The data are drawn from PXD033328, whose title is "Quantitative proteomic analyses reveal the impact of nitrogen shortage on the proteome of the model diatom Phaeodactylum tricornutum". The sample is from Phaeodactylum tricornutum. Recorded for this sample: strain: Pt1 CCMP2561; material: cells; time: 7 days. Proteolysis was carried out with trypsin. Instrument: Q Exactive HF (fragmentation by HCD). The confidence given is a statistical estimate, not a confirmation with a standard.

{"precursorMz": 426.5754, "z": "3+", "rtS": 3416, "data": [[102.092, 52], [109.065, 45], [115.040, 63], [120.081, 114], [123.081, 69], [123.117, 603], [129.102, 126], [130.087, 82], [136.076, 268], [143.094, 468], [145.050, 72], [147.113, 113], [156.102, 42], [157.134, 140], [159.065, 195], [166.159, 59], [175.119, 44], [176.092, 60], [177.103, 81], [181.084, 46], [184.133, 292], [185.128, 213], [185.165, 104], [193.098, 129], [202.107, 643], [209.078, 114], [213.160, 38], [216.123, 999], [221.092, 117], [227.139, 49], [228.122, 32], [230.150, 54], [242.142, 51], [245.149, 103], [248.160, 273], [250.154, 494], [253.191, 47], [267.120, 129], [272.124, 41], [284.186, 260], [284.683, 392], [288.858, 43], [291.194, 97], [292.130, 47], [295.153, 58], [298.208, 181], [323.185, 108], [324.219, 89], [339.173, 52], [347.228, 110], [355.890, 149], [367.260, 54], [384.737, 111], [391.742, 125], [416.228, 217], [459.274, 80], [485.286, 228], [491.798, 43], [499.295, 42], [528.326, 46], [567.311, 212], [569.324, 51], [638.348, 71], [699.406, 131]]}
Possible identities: {"IALVGDAAGYVTK": "near certain"}
Precursor error: +1.3 ppm; Bonds covered: 8 of 12; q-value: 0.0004; Protein's organism: Phaeodactylum tricornutum; Observed mass: 1276.704 Da; Order not fixed by the main ion series: I1-A2, V4-D6, G9-Y10
Peak assignments: y1-18 (129.102), y1-17 (130.087), imm(Y) (136.076), y1 (147.113), a2 (157.134), b2 (185.128), y2-18 (230.150), y2 (248.160), b3 (298.208), y3 (347.228), y5 (567.311), b6 (569.324), y6 (638.348)